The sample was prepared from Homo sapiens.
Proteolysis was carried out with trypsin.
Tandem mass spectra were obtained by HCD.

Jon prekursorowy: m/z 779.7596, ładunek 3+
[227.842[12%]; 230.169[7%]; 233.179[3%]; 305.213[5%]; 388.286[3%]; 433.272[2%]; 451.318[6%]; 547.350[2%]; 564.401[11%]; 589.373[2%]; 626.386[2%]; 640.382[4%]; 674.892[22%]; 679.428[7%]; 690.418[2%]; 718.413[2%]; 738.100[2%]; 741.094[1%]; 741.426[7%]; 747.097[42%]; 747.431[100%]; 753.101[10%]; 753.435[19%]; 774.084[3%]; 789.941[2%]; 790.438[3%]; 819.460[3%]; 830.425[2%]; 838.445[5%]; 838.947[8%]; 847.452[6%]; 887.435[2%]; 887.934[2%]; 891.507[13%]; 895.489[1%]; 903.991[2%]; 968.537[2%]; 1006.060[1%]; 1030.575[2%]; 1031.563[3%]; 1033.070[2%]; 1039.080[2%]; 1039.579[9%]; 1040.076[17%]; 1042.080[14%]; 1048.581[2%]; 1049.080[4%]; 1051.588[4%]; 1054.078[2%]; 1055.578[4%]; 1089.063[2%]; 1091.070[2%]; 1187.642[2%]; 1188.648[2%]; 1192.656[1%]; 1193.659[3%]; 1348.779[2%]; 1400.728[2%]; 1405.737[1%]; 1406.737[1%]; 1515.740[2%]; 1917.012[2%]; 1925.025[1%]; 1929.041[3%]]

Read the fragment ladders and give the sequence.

The neutral mass of the precursor (m/z 779.7596, 3+) is 2336.257 Da.

From a start of water plus a proton (19.018), the y ions read from the C-terminal end:
y1 451.318: +432.300 = K(+304.21)
y2 564.401: +113.083 = L/I
y3 679.428: +115.027 = D
y5 891.507: +212.079 = a gap, perhaps D + P
Beyond the last y ion, up to the whole peptide (MH+): 1445.76 = an unread stretch

From a start of one proton (1.007), the b ions read from the N-terminal end:
b1 433.272: +432.265 = Q with the terminal +304.21
b2 589.373: +156.101 = R
b3 718.413: +129.040 = E
b4 847.452: +129.039 = E

Given the precursor mass, the b ion at 847.452 and the y ion at 891.507 break bonds that are 599.31 apart: an unread stretch

Together the steps give (+304.21)-QREE[gap 599.31][gap 212.079]DLK(+304.21), with each open stretch written as its mass. Any L could be I.

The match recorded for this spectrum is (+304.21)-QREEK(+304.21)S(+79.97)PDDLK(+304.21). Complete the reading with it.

599.31 Da is K(+304.21)S(+79.97), whose residues add up to 599.300.
212.079 Da is PD, whose residues add up to 212.080.
Whole peptide: calculated 2336.256 Da, measured 2336.257.

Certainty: 0.99
Fragment annotation: 747.431 -> parent-H3PO4+++ iso1 | 747.097 -> parent-H3PO4+++ | 674.892 -> b6-H3PO4++ | 891.507 -> y5 | 564.401 -> y2 | 838.947 -> b9-H3PO4++ iso1 | 679.428 -> y3 | 847.452 -> b4 | 451.318 -> y1 | 838.445 -> b9-H3PO4++ | 305.213 -> cleaved tag | 640.382 -> b5++ | 774.084 -> parent-NH3+++ | 819.460 -> a4 | 887.934 -> b9++ iso1 | 830.425 -> b4-NH3 | 690.418 -> a3 | 589.373 -> b2 | 887.435 -> b9++ | 1348.779 -> b6-H3PO4 | 433.272 -> b1 | 718.413 -> b3